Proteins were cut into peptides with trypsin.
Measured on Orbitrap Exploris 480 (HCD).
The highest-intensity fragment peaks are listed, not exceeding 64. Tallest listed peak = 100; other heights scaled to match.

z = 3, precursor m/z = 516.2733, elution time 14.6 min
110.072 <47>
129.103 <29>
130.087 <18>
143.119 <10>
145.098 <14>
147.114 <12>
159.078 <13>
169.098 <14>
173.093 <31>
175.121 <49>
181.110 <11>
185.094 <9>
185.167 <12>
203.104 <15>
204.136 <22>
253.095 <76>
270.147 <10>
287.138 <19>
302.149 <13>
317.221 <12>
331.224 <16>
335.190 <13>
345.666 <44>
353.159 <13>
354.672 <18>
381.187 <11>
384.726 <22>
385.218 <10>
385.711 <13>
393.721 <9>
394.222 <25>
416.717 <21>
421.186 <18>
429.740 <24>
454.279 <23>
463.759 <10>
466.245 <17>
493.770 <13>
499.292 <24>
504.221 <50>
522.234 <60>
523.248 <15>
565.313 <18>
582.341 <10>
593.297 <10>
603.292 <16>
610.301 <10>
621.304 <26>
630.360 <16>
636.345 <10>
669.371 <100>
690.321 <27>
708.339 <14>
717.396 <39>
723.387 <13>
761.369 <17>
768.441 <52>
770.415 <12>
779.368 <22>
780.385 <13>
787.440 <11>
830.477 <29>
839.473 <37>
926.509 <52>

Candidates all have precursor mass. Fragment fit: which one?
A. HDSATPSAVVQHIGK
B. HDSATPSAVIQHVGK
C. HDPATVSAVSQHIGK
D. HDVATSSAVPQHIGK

C = HDPATVSAVSQHIGK.

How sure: almost certain
Explained peaks: y(1) (147.114); y(2) (204.136); y(3) (317.221); y(4) (454.279); y(5) (582.341); y(6) (669.371); y(6)^2+ (335.190); y(7) (768.441); y(7)^2+ (384.726); y(8) (839.473); y(9) (926.509); y(9)^2+ (463.759); b(2) (253.095); b(4) (421.186); b(5) (522.234); b(6) (621.304); b(7) (708.339); b(7)^2+ (354.672); b(8) (779.368); y(1)-H2O (129.103); y(1)-NH3 (130.087); y(5)-NH3 (565.313); b(5)-H2O (504.221); b(6)-H2O (603.292); b(6)-H2O^2+ (302.149); b(7)-H2O (690.321); b(7)-H2O^2+ (345.666); b(8)-H2O (761.369); b(8)-H2O^2+ (381.187); internal AT-CO (145.098); internal SA (159.078); internal PA (169.098); internal AT (173.093); internal PAT (270.147); internal SQH (353.159); internal SQHI (466.245); imm. H (110.072)